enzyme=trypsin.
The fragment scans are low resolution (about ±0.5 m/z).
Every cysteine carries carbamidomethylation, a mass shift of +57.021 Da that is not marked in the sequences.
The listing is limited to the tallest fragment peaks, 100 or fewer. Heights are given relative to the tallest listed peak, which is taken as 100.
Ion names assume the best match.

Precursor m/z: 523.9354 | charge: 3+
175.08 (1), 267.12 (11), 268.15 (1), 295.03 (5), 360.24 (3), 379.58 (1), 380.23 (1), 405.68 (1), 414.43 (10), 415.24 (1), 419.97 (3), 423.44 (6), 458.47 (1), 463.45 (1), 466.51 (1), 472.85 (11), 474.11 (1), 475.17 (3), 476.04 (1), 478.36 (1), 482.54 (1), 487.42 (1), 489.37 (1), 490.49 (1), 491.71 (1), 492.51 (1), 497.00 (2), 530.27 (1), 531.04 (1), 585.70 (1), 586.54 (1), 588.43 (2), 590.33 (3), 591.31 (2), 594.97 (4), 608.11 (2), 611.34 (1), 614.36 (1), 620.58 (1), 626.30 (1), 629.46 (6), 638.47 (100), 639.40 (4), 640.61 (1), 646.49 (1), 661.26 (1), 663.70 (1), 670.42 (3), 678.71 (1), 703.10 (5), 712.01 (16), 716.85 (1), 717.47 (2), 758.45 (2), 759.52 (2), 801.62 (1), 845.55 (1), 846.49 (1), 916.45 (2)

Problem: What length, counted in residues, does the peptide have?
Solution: A total of 13 residues.

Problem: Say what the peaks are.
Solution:
360.24 y3 +GKR
717.47 y6 +EID
423.44 y7²⁺ +K
472.85 y8²⁺ +V
594.97 y10²⁺ +ED
638.47 y11²⁺ +S
712.01 y12²⁺ +F
414.43 y7-H2O²⁺
629.46 y11-H2O²⁺
703.10 y12-H2O²⁺
267.12 a2

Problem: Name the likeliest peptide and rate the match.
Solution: FFSEDVKEIDGKR, 99%

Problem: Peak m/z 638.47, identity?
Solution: m/z 638.47 corresponds to y11²⁺, i.e. the last 11 residues (SEDVKEIDGKR), charge 2+.

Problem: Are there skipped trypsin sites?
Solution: Total missed: 2 (after K7 and K12).

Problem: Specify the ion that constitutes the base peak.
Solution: m/z 638.47 is identified as y11²⁺, representing the last 11 residues (SEDVKEIDGKR), charge 2+.

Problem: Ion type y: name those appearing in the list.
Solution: y3, y6, y7, y8, y10, y11 and y12.